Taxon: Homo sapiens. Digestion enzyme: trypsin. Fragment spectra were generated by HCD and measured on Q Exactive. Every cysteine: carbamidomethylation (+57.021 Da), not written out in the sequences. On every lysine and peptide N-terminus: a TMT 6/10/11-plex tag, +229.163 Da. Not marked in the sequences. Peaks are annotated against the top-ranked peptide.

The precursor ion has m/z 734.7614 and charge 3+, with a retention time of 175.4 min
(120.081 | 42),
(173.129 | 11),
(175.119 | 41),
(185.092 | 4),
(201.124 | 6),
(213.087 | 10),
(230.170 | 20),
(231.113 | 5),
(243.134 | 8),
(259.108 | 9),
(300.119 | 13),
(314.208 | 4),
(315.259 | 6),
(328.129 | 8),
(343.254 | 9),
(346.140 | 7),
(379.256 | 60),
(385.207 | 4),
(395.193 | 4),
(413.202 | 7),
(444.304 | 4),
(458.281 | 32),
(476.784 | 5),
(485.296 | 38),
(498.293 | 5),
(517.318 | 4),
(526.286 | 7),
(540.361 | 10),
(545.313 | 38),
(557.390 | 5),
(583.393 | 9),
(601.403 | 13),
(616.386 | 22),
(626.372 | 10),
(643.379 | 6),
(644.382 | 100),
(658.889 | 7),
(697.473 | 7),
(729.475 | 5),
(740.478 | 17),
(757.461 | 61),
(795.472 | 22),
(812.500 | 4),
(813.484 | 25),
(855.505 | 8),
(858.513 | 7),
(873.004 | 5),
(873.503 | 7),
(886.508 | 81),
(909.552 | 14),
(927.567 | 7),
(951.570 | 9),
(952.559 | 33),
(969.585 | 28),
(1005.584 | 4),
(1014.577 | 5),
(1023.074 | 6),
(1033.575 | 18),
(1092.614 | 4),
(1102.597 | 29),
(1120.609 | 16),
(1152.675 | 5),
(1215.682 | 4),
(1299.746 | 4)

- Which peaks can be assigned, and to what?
  immonium F	120.081
int. SI-CO	173.129
y1	175.119
int. PD-CO	185.092
int. SI	201.124
int. PD	213.087
tag ion	230.170
int. IE	243.134
int. PDS	300.119
int. SLL	314.208
a1	315.259
b1	343.254
y6^2	379.256
int. SIPD	413.202
y3	444.304
b2	458.281
y8-NH3^2	476.784
y8^2	485.296
a3	517.318
int. PDSLL	526.286
y4-NH3	540.361
b3	545.313
y4	557.390
a4	616.386
b4-H2O	626.372
b4	644.382
y11^2	658.889
a5	729.475
y6-NH3	740.478
b5	757.461
y7-NH3	855.505
a6	858.513
y15^2	873.004
y15^2 iso1	873.503
b6	886.508
y8-H2O	951.570
y8-NH3	952.559
y8	969.585
b16-H2O^2	1005.584
b16^2	1014.577
b7	1033.575
a8	1092.614
b8-H2O	1102.597
b8	1120.609
y10-NH3	1152.675
b9-H2O	1215.682
y11-NH3	1299.746

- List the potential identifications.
  LDSVIEFSIPDSLLIRR - 99%